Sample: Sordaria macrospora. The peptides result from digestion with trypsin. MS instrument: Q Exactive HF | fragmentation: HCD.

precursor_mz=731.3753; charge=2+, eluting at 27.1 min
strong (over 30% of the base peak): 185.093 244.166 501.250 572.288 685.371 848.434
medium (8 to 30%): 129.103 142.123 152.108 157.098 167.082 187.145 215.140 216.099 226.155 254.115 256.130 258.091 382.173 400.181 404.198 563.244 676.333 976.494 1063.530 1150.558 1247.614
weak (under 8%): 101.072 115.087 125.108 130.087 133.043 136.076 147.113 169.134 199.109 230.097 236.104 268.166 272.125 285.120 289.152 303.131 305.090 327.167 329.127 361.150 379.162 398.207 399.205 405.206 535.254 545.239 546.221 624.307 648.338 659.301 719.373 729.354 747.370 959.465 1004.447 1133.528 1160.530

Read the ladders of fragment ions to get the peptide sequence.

At charge 2+, a precursor m/z of 731.3753 gives a neutral mass of 1460.736 Da.

y ladder from the C-terminus, baseline water + proton = 19.018:
y1 147.113: +128.095 = K
y2 244.166: +97.053 = P
y3 404.198: +160.032 = C(+57.02)
y4 501.250: +97.052 = P
y5 572.288: +71.038 = A
y6 685.371: +113.083 = L/I
y7 848.434: +163.063 = Y
y8 976.494: +128.060 = Q
y9 1063.530: +87.036 = S
y10 1150.558: +87.028 = S
y11 1247.614: +97.056 = P
Delta (MH+ - last y): 214.13 = tentatively L/I + T, order unknown

Reading, N- to C-terminus: [214.13]PSSQYLAPC(cam)PK (unresolved stretches are given as masses). Any L could be I.

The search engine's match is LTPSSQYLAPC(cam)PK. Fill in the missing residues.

214.13 Da is LT, whose residues add up to 214.132.
Its calculated mass is 1460.733 Da, and the precursor gives 1460.736.

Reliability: 99%
Peaks accounted for:
- y4, 501.250
- y5, 572.288
- y2, 244.166
- y6, 685.371
- y7, 848.434
- int PS, 185.093
- a2, 187.145
- y10, 1150.558
- y9, 1063.530
- y11, 1247.614
- int PS-CO, 157.098
- int PC(cam), 258.091
- int PSSQ, 400.181
- b2, 215.140
- int PSS-H2O, 254.115
- int PSSQY, 563.244
- y2-H2O, 226.155
- y1-H2O, 129.103
- y3, 404.198
- y8, 976.494
- int PS-H2O, 167.082
- int PSSQYL, 676.333
- int SQ, 216.099
- y11(2+), 624.307
- int TP, 199.109
- int APC(cam), 329.127
- y1, 147.113
- int PSS, 272.125
- y8-NH3, 959.465
- imm(Y), 136.076
- int PC(cam)-CO, 230.097
- int SQY, 379.162
- int SQY-H2O, 361.150
- imm(C(cam)), 133.043
- imm(Q), 101.072
- int SSQ, 303.131
- y10-NH3, 1133.528
- y1-NH3, 130.087
- int SSQ-H2O, 285.120